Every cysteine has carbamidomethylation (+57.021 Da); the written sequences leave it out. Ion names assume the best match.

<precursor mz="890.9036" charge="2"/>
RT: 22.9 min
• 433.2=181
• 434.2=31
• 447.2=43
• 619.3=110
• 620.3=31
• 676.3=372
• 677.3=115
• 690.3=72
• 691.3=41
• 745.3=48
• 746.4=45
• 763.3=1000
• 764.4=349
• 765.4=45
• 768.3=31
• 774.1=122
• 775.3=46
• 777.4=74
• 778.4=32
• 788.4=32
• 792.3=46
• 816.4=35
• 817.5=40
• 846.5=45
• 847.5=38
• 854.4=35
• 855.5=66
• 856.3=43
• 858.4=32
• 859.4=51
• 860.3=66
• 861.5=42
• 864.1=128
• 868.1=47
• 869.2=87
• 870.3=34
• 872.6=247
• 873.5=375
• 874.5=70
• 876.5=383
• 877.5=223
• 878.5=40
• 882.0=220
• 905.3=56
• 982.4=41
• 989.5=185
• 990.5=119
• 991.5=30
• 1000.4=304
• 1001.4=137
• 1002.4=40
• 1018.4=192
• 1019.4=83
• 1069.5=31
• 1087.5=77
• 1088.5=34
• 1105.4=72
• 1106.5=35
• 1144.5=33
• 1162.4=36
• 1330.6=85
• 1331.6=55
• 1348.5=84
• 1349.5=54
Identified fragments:
mz,ion
447.2,y3
676.3,y5
763.3,y6
876.5,y7
905.3,b8
1018.4,b9
1105.4,b10
745.3,y6-H2O
858.4,y7-H2O
859.4,y7-NH3
1000.4,b9-H2O
1087.5,b10-H2O
882.0,precursor-H2O++
677.3,y5 iso1
764.4,y6 iso1
877.5,y7 iso1
1019.4,b9 iso1
1106.5,b10 iso1
Peptide: DAVQNCCGISKTE(me)ER
Confidence: very weak
Not ruled out: DAVQNCCGISKTEE(me)R (very weak); DAVQNCCGISK(me)TEER (very weak)
These differ only in where the modification sits.
Observed mass: 1779.793 Da

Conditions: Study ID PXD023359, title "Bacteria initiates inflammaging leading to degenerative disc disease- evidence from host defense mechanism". The biological material was derived from Homo sapiens. Sample details: clinical group: herniated disc. Protein cleavage by trypsin. These are CID spectra acquired on LTQ Orbitrap Velos. MS2 resolution: low (0.5 m/z tolerance).